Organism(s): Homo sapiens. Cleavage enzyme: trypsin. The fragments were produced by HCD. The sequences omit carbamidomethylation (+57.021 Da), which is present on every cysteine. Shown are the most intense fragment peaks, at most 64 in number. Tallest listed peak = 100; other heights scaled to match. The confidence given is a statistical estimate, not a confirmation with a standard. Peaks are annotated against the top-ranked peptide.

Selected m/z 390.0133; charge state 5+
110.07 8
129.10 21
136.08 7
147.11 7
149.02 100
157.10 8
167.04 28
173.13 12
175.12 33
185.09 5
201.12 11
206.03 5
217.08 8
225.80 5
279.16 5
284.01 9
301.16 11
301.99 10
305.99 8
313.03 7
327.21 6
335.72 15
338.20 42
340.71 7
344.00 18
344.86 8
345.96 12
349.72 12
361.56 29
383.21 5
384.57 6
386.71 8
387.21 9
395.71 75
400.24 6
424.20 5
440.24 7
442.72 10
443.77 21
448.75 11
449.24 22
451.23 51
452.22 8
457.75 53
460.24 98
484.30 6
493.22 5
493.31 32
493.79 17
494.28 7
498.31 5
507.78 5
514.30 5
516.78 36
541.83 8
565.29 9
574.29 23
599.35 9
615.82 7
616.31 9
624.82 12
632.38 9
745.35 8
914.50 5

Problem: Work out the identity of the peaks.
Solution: y(1) at 175.12, y(5)^2 at 338.20, y(5)^3 at 225.80, y(6)^2 at 395.71, y(7)^2 at 460.24, y(8)^2 at 516.78, y(8)^3 at 344.86, y(9)^2 at 574.29, y(10)^2 at 624.82, b(2)^2 at 129.10, b(5) at 498.31, b(6) at 599.35, b(7)^2 at 349.72, b(8)^2 at 400.24, b(9) at 914.50, b(9)^2 at 457.75, b(10)^2 at 514.30, y(4)-17^2 at 279.16, y(6)-18^2 at 386.71, y(7)-18^2 at 451.23, y(9)-18^2 at 565.29, y(10)-18^2 at 615.82, y(10)-17^2 at 616.31, b(7)-18^2 at 340.71, b(9)-18^2 at 448.75, b(9)-17^2 at 449.24, internal-PS-28 at 157.10, internal-TV-28 at 173.13, internal-PS at 185.09, internal-TV at 201.12, internal-TD at 217.08

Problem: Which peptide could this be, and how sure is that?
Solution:
1. KKGPSTVTDLEDTKRDR (prob. 99%)

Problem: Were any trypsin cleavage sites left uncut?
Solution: Cleavage did not occur after K1, K2, K14 and R15; the total is 4.

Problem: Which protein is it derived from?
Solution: AP-2 complex subunit alpha-2 (AP2A2, O94973), residues 618 to 634.

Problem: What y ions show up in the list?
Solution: y1, y5, y6, y7, y8, y9 and y10.